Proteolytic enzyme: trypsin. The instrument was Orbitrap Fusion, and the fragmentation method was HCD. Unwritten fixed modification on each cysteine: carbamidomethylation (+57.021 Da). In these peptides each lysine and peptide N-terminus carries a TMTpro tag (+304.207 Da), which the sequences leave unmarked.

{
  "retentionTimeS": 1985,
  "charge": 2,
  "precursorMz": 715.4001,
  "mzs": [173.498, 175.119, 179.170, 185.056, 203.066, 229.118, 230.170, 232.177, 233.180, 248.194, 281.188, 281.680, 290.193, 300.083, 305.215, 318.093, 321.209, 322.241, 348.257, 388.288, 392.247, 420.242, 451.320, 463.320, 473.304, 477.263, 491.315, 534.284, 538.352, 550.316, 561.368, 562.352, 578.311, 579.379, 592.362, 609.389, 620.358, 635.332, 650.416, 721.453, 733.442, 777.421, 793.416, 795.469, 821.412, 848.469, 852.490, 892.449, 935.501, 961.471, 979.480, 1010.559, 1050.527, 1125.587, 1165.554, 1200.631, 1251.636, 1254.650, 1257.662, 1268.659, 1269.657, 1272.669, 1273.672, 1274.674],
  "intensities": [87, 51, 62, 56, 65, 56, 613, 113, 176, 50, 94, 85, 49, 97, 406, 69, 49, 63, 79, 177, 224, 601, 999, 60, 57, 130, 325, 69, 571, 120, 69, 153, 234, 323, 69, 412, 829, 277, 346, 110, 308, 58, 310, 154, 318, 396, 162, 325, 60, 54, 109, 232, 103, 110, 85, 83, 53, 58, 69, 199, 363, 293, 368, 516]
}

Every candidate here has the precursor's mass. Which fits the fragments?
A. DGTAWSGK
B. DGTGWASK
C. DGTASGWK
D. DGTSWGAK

The answer is B. Matched b and y fragment ions: 7 for A, 13 for B, 8 for C and 8 for D.

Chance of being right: 99%
Assigned peaks: y1+ = 451.32, b1+ = 420.24, y2+ = 538.35, y3+ = 609.39, whole tag = 305.22, b6+ = 892.45, b5+ = 821.41, a5+ = 793.42, b4+ = 635.33, b3+ = 578.31, y7+ = 1010.56, a1+ = 392.25, y5+ = 852.49, y4+ = 795.47, b2+ = 477.26, a3+ = 550.32, b7+ = 979.48, y3-NH3+ = 592.36, b7-H2O+ = 961.47